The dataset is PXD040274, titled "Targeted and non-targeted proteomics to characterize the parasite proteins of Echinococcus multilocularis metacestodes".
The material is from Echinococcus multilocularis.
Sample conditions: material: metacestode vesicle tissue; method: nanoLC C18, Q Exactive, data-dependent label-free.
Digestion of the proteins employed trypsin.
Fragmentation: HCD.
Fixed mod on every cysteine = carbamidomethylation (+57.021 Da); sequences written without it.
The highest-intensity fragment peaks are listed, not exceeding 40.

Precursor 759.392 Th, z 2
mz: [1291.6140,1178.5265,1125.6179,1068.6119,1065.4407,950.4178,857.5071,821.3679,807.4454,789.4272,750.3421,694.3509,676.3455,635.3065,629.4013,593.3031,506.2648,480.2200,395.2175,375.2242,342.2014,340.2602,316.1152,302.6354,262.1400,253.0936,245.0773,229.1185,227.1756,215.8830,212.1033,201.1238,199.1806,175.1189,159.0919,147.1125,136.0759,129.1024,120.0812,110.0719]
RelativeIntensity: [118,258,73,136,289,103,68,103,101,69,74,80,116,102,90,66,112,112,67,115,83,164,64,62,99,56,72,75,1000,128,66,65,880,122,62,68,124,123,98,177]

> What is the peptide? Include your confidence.
LLILDEADEMLDK
Posterior probability: 0.99

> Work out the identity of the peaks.
mz,ion
129.1024,y1-H2O
147.1125,y1
199.1806,a2
201.1238,internal-LD-CO
227.1756,b2
229.1185,internal-LD
245.0773,internal-DE
262.1400,y2
316.1152,internal-DEA
340.2602,b3
342.2014,internal-ILD
375.2242,y3
506.2648,y4
635.3065,y5
750.3421,y6
821.3679,y7
950.4178,y8
1065.4407,y9
1178.5265,y10
1291.6140,y11
Probable co-eluting peptide: HDQVITLLTGAGPNVELEVLR (3+), giving y1 175.1189, b2 253.0936, b4 480.2200, b5 593.3031, y5 629.4013, b6 694.3509, y7 857.5071, y9 1068.6119